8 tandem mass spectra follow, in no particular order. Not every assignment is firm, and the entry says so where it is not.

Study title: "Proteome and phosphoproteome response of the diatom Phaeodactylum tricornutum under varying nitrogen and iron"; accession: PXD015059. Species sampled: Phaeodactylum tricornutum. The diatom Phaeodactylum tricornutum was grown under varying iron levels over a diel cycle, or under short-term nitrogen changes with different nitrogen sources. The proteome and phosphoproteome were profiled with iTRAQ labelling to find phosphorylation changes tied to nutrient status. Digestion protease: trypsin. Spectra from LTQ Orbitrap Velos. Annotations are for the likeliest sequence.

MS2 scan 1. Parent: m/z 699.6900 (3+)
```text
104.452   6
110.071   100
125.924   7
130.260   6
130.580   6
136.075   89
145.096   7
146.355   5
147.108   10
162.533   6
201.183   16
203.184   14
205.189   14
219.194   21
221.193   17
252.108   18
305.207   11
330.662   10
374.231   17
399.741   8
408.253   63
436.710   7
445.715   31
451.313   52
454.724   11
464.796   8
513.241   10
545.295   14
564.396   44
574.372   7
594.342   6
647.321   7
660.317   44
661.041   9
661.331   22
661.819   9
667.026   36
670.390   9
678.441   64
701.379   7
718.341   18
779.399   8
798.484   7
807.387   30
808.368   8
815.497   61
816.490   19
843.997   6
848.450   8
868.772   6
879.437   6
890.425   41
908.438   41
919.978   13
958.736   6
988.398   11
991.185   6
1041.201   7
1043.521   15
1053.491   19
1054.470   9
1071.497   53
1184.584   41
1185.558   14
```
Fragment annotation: imm(H) (110.071), imm(Y) (136.075), y3 (678.441), y4^2+ (408.253), y4 (815.497), b7-H3PO4 (1071.497), y1 (451.313), b4-H3PO4 (660.317), y2 (564.396), b6-H3PO4 (908.438), b8-H3PO4 (1184.584), p-H3PO4^3+ (667.026), b5-H3PO4 (807.387), b9-H3PO4^2+ (661.331), int(HN) (252.108), b10-H3PO4^2+ (718.341), b3-H3PO4 (545.295), b6-H2O (988.398), y8^2+ (670.390), y4-NH3^2+ (399.741), y5^2+ (464.796), y4-NH3 (798.484)
Peptide matches:
1) (itraq8)-S(ph)GNDFTYIHNLK(itraq8) | very strong, 99%
Elemental formula: C77[13C]14H142N23[15N]2O29P; Explained intensity: 64%; Bonds covered: 6 of 11; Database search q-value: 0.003; Protein: Association with the SNF1 complex (ASC) domain-containing protein (PHATRDRAFT_46289, B7G0Q5); Residues: 146-157

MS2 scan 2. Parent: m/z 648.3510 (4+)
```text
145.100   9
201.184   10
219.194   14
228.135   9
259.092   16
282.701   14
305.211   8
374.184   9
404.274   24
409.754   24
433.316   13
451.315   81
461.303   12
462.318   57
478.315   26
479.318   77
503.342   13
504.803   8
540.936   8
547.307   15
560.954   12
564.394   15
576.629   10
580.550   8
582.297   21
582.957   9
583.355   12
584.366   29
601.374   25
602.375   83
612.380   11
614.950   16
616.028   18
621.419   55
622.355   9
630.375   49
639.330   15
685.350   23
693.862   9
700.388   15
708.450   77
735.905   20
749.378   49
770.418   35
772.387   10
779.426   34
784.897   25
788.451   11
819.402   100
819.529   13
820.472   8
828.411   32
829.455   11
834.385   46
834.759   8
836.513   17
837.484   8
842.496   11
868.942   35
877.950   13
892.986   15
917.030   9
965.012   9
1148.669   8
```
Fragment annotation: b12-H2O^2+ (819.402), y1 (451.315), y4 (708.450), y3 (621.419), b10^2+ (749.378), b13-H2O^2+ (868.942), b12-H3PO4^2+ (779.426), b12^2+ (828.411), b11^2+ (784.897), y5-H2O^2+ (409.754), b1 (404.274), b9^2+ (685.350), b11-H3PO4^2+ (735.905), y5 (836.513), b14-H3PO4^2+ (892.986), b10-H3PO4^2+ (700.388), y2 (564.394), y2^2+ (282.701), b13^2+ (877.950), b2 (503.342), b16-H3PO4^2+ (965.012), cleaved tag (305.211)
Peptide matches:
1) (itraq8)-VVS(ph)ESVRDLQASVQSGLK(itraq8) | moderate, 65%
2) (itraq8)-VVSES(ph)VRDLQASVQSGLK(itraq8) | very weak, 30%
Too few site-determining ions to place the modification firmly.
Protein: Uncharacterized protein (PTTT1_LOCUS48626, A0A8J9TDF3); Residues: 33-50

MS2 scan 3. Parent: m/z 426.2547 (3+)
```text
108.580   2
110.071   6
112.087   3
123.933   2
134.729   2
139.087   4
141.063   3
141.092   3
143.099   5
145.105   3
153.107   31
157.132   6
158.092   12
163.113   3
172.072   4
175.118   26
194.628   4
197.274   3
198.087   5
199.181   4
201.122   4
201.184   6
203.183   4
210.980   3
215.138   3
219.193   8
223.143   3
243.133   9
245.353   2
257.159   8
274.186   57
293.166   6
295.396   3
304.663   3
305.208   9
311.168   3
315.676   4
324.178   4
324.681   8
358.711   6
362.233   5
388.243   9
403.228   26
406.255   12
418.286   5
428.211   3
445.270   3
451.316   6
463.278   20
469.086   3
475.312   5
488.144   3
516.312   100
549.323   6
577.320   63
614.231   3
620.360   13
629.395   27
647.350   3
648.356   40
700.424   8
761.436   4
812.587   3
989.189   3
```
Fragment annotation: y4 (516.312), b3 (577.320), y2 (274.186), b4 (648.356), y5 (629.395), y3 (403.228), y1 (175.118), b2 (463.278), a4 (620.360), b1 (406.255), y1-NH3 (158.092), cleaved tag (305.208), int(IE) (243.133), y2-NH3 (257.159), y6 (700.424), a3 (549.323), b5 (761.436), int(GN) (172.072), int(IE-CO) (215.138), imm(R-NH3) (112.087), b2-H2O (445.270)
Peptide matches:
1) (itraq8)-TGNAIIEVR | very strong, 99%
Elemental formula: C48[13C]7H97N16[15N]O17; Explained intensity: 69%; Bonds covered: 8 of 8; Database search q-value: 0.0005

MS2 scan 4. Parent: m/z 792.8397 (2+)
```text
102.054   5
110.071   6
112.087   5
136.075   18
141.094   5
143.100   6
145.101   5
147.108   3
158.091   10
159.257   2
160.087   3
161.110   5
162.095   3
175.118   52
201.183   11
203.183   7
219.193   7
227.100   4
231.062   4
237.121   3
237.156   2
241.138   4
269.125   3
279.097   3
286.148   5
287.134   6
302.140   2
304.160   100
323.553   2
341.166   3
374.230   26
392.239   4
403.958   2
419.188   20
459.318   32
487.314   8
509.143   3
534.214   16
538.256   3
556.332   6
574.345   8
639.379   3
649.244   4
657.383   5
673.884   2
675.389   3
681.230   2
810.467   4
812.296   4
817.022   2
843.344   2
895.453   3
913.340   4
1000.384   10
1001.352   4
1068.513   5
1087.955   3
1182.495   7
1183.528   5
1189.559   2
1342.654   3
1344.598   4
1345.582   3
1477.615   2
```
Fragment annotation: y2 (304.160), y1 (175.118), y3 (419.188), imm(Y) (136.075), y4 (534.214), y8 (1000.384), y1-NH3 (158.091), b3-H3PO4 (574.345), b2-H3PO4 (487.314), y2-NH3 (287.134), imm(R-NH3) (112.087), b8-H3PO4 (1183.528), y2-H2O (286.148), imm(E) (102.054), b7-H3PO4 (1068.513), y6 (812.296), int(DD) (231.062), y5 (649.244), y7 (913.340), b4-H3PO4 (675.389), int(YD) (279.097)
Peptide matches:
1) (itraq8)-S(ph)ISTYDDDER | very strong, 98%
Elemental formula: C55[13C]7H98N16[15N]O29P; Explained intensity: 58%; Bonds covered: 8 of 9; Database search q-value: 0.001; Protein: PHD-type domain-containing protein (PHATRDRAFT_42822, B7FPP0); Residues: 355-364

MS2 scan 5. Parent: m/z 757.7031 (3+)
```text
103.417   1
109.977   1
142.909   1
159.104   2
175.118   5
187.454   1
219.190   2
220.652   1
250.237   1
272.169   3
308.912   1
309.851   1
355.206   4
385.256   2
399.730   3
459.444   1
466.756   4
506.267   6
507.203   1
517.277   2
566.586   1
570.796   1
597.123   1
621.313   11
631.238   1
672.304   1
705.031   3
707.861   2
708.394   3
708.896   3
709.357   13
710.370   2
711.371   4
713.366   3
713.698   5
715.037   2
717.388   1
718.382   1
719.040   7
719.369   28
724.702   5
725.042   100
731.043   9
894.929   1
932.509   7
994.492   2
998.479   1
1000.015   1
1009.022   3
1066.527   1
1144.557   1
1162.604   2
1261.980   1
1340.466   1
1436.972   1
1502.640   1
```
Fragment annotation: p-H3PO4^3+ (725.042), y11-H3PO4^2+ (621.313), b5 (932.509), y9-H3PO4^2+ (506.267), y1 (175.118), b5^2+ (466.756), y6^2+ (399.730), y2 (272.169), b6^2+ (517.277), b7 (1162.604), y3 (385.256), b13-H3PO4^2+ (894.929), b15-H3PO4^2+ (1000.015), y10-H3PO4^2+ (570.796)
Peptide matches:
1) (itraq8)-RVEQDTESGS(ph)QRELPR | weak, 50%
2) (itraq8)-RVEQDTES(ph)GSQRELPR | weak, 40%
Too few site-determining ions to place the modification firmly.
Protein: Uncharacterized protein (PHATRDRAFT_42701, B7FP86); Residues: 297-312

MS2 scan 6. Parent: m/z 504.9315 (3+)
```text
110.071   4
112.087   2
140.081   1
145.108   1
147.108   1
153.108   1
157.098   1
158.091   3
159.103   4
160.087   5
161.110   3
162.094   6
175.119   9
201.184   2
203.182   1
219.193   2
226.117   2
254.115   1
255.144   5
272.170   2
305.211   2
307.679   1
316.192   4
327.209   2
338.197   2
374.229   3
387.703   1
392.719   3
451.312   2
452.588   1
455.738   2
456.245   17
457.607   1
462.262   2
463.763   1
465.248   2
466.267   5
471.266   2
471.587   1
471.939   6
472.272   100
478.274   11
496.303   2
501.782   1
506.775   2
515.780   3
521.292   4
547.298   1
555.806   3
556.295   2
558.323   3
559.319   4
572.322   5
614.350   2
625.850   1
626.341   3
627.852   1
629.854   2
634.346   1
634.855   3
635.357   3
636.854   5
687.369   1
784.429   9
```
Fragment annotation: p-H3PO4^3+ (472.272), y1 (175.119), y7 (784.429), b8-H3PO4^2+ (572.322), y2-NH3 (255.144), y9^2+ (521.292), y5 (559.319), b3-H3PO4^2+ (316.192), b7-H3PO4^2+ (515.780), y1-NH3 (158.091), y7^2+ (392.719), imm(R-NH3) (112.087), int(PQ) (226.117), cleaved tag (305.211), y8-NH3^2+ (462.262), y2 (272.170), y6 (687.369)
Peptide matches:
1) (itraq8)-S(ph)TRPQSSLPR | strong, 95%
Elemental formula: C53[13C]7H106N20[15N]O22P; Explained intensity: 54%; Bonds covered: 6 of 9; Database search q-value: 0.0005; Protein: Mechanosensitive ion channel MscS domain-containing protein (PHATRDRAFT_44310, B7FTN4); Residues: 461-470

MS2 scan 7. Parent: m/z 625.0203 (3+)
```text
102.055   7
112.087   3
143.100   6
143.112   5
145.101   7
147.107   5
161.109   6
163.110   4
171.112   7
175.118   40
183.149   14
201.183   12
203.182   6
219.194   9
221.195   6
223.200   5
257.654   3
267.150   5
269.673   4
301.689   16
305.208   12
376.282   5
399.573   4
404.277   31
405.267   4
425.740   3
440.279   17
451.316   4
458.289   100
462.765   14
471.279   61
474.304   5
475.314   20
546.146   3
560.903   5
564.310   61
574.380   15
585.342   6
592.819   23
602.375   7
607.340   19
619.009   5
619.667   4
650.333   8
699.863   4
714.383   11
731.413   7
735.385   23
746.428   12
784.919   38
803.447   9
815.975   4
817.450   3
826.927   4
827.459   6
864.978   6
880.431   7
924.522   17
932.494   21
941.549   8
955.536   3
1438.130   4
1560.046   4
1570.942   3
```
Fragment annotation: y8^2+ (471.279), y10^2+ (564.310), y1 (175.118), b1 (404.277), y14^2+ (735.385), b7 (932.494), b2 (475.314), y8-NH3 (924.522), y5^2+ (301.689), b3 (574.380), y8-NH3^2+ (462.765), b5 (746.428), y6-NH3 (714.383), b6 (803.447), y8 (941.549), y12^2+ (650.333), int(AV) (171.112), y5 (602.375), y6 (731.413), imm(E) (102.055), y7-NH3 (827.459), y5-NH3 (585.342), a1 (376.282), p-H2O^3+ (619.009), y13^2+ (699.863), imm(R-NH3) (112.087)
Peptide matches:
1) (itraq8)-VAVGDGEPIESALRR | very strong, 99%
Elemental formula: C73[13C]7H137N24[15N]O26; Explained intensity: 53%; Bonds covered: 9 of 14; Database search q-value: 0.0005; Protein: 30S ribosomal protein S21 (PTTT1_LOCUS4086, A0A8J9S2B3); Residues: 13-27

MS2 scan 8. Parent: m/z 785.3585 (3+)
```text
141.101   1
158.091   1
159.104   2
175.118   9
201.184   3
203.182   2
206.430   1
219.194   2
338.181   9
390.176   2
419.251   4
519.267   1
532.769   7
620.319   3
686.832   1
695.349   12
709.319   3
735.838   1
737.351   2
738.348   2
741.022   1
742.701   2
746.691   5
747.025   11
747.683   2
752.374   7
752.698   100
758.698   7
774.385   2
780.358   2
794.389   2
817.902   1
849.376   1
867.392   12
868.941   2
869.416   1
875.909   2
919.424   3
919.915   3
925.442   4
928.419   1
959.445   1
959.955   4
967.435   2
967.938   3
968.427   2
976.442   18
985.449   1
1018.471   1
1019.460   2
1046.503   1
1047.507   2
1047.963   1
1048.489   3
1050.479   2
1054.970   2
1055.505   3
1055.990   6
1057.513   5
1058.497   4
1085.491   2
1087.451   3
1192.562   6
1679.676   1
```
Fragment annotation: p-H3PO4^3+ (752.698), y8-H3PO4 (867.392), b10^2+ (695.349), y2 (338.181), y1 (175.118), b7^2+ (532.769), y11-H3PO4 (1192.562), b15^2+ (925.442), b1 (419.251), b16-H3PO4^2+ (959.955), y6-H3PO4 (709.319), y17-H3PO4^2+ (919.424), b3 (620.319), y16-H3PO4^2+ (875.909), b7-NH3 (1047.507), b12^2+ (774.385), b5 (794.389), y7-H3PO4 (780.358), y1-NH3 (158.091), b10-NH3^2+ (686.832), b13^2+ (817.902)
Peptide matches:
1) (itraq8)-NSNSSNRPLDSASTNS(ph)YR | strong, 90%
2) (itraq8)-NSNSSNRPLDSAST(ph)NSYR | very weak, 5%
Too few site-determining ions to place the modification firmly.
Elemental formula: C84[13C]7H149N31[15N]O39P; Explained intensity: 60%; Bonds covered: 10 of 17; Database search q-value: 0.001; Protein: Uncharacterized protein (PHATRDRAFT_48485, B7G7B1); Residues: 27-44